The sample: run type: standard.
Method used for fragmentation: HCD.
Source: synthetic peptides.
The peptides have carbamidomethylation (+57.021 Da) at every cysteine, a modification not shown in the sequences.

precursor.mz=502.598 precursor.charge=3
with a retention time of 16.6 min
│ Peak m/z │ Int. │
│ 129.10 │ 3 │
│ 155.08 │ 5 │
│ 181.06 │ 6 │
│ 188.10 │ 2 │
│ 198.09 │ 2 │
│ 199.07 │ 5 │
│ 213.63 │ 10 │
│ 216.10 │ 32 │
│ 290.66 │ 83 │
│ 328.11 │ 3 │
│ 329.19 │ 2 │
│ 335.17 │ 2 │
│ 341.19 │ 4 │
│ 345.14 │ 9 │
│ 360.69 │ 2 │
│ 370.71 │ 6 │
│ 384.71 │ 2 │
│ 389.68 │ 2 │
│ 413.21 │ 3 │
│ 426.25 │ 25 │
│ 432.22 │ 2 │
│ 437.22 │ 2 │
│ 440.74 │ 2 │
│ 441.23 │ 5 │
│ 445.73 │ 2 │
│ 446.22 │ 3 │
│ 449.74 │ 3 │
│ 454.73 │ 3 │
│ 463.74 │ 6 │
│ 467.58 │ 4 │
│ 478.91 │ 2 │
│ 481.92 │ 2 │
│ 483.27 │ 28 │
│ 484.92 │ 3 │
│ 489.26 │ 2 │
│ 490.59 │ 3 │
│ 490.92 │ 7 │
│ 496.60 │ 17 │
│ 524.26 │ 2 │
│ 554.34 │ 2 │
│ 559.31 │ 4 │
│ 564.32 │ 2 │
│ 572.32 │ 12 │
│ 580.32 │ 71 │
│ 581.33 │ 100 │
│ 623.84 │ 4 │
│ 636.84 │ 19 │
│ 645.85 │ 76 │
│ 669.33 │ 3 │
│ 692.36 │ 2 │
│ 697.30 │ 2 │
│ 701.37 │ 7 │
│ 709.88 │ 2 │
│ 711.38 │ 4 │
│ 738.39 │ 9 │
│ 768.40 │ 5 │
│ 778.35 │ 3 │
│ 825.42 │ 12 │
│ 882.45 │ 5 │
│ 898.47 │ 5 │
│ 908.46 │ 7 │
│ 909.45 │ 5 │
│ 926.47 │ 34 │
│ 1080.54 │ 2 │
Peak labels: {"y(3) +GPR": 329.19, "y(4) +P": 426.25, "y(4)²⁺": 213.63, "y(5) +G": 483.27, "y(6) +P": 580.32, "y(6)²⁺": 290.66, "y(7)²⁺ +T": 341.19, "y(8) +G": 738.39, "y(12)²⁺": 581.33, "y(13)²⁺ +E": 645.85, "y(14)²⁺ +Q": 709.88, "b(2) +SQ": 216.10, "b(3) +E": 345.14, "b(6) +PRA": 669.33, "b(6)²⁺": 335.17, "b(7) +V": 768.40, "b(7)²⁺": 384.71, "b(8) +G": 825.42, "b(8)²⁺": 413.21, "b(9) +T": 926.47, "b(9)²⁺": 463.74, "b(11) +PG": 1080.54, "y(8)-H2O²⁺": 360.69, "y(12)-H2O²⁺": 572.32, "y(13)-H2O²⁺": 636.84, "y(14)-NH3²⁺": 701.37, "b(2)-H2O": 198.09, "b(2)-NH3": 199.07, "b(3)-NH3": 328.11, "b(9)-H2O": 908.46, "b(9)-H2O²⁺": 454.73, "a(2)": 188.10, "a(9)": 898.47, "precursor-H2O³⁺": 496.60, "PG internal": 155.08}
Candidate: SQEPRAVGTPGPGPR
Probability correct: 0.99
Calculated monoisotopic mass: 1504.7746 Da
Matched intensity: 87%
Measured neutral mass: 1504.772 Da